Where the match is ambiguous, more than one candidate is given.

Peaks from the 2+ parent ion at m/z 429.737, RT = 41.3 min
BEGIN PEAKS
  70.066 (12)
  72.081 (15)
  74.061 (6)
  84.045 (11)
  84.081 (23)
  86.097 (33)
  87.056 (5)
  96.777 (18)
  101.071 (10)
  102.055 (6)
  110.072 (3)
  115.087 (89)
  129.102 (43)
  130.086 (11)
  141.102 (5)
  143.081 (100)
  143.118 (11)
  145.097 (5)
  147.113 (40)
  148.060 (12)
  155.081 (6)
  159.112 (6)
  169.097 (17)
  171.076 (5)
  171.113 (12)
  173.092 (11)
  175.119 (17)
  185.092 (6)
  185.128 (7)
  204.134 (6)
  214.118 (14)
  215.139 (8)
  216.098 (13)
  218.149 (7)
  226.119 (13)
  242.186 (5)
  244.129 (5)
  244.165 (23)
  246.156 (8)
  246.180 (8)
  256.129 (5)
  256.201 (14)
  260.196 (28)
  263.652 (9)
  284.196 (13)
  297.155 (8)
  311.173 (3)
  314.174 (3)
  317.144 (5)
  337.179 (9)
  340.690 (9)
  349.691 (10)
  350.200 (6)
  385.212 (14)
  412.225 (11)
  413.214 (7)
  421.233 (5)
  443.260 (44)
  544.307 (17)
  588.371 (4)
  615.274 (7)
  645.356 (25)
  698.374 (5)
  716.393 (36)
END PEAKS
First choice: AAATTPQAK
Probability: 99%
Other contenders: none
Modified residues: none | Elemental formula: C36H63N11O13 | Theoretical neutral mass: 857.4607 Da | Matched intensity: 60% | Bonds covered: 6 of 8 | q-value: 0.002 | Neutral mass: 857.459 Da
Explained peaks: immonium P 70.066 | immonium T 74.061 | immonium Q-NH3 84.045 | immonium K-NH3 84.081 | immonium Q 101.071 | a2 115.087 | y1-H2O 129.102 | y1-NH3 130.086 | b2 143.081 | internal AT-CO 145.097 | y1 147.113 | internal AT-H2O 155.081 | internal AT 173.092 | b3 214.118 | y2 218.149 | internal PQ 226.119 | internal AAT 244.129 | y5-H2O++ 263.652 | b4-H2O 297.155 | y6-H2O++ 314.174 | y7-H2O++ 349.691 | y8-H2O++ 385.212 | y4 443.260 | y5 544.307 | y6 645.356 | y7 716.393

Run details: Conditions of this sample: organism: Synechococcus; treatment: cyanophage infection. The peptides come from proteins digested with trypsin. Data were collected with HCD fragmentation on Q Exactive.